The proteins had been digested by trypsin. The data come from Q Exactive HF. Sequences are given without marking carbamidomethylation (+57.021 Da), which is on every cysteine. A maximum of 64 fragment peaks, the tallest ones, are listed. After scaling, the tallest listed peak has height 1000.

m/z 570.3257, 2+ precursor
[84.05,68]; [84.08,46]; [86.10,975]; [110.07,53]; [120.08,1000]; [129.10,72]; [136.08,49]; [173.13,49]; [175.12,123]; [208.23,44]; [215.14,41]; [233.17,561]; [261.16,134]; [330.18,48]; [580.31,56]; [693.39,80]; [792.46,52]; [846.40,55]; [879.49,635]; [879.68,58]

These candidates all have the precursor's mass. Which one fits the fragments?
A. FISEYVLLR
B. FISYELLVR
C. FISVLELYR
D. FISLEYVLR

The peptide is FISVLELYR (C). Compare the matched b and y ions: 4 for A, 4 for B, 6 for C and 4 for D.

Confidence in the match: 0.99
Peak identities:
175.12: y1
580.31: y4
693.39: y5
792.46: y6
879.49: y7
261.16: b2
330.18: b3-H2O
233.17: a2
84.05: Imm-E-H2O
86.10: Imm-L/I
120.08: Imm-F
136.08: Imm-Y